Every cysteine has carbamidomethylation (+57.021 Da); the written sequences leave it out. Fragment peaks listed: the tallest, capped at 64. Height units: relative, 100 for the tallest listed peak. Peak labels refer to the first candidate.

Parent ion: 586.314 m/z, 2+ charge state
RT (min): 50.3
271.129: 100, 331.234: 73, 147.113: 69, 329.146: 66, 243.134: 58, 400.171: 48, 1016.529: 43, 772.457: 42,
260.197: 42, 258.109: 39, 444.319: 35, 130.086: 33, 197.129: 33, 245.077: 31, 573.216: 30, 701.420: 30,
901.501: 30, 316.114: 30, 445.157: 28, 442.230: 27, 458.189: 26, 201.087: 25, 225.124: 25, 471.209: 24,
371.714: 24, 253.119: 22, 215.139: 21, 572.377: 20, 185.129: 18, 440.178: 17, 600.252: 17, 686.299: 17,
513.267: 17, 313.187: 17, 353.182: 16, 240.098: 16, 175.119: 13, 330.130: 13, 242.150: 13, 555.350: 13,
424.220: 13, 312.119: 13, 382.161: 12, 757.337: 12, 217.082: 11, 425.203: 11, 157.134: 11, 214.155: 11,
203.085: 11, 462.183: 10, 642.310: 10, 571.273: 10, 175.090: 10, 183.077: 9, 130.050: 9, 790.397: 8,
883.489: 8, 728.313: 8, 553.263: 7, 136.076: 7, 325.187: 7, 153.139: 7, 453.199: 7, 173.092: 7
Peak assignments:
147.113: y(1) +K
260.197: y(2) +L
331.234: y(3) +A
444.319: y(4) +I
572.377: y(5) +Q
701.420: y(6) +E
772.457: y(7) +A
901.501: y(8) +E
1016.529: y(9) +D
271.129: b(2) +[Acetyl]-LD
400.171: b(3) +E
471.209: b(4) +A
600.252: b(5) +E
728.313: b(6) +Q
130.086: y(1)-NH3
555.350: y(5)-NH3
883.489: y(8)-H2O
253.119: b(2)-H2O
382.161: b(3)-H2O
453.199: b(4)-H2O
243.134: a(2)
157.134: int(IA-CO)
173.092: int(EA-CO)
183.077: int(EA-H2O)
185.129: int(IA)
201.087: int(EA)
214.155: int(QI-CO)
217.082: int(DE-CO)
240.098: int(EQ-H2O)
242.150: int(QI)
245.077: int(DE)
258.109: int(EQ)
312.119: int(EAE-H2O)
313.187: int(QIA)
316.114: int(DEA)
329.146: int(AEQ)
330.130: int(EAE)
442.230: int(AEQI)
445.157: int(DEAE)
458.189: int(EAEQ)
Leading candidate: [Acetyl]-LDEAEQIALK [low]; [Acetyl]-LDEAEQLALK [low]
The sequence fits with Ile and with Leu.
Neutral mass: 1170.613 Da

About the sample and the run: The sample was obtained from Homo sapiens. The sample: clinical group: histologically normal; time: fetal; material: heart; extract: SDS-PAGE gel protein fractionation; method: gel fractionation, LTQ Orbitrap Velos; fraction: 08. The protease used was trypsin. For these spectra the fragmentation method was HCD.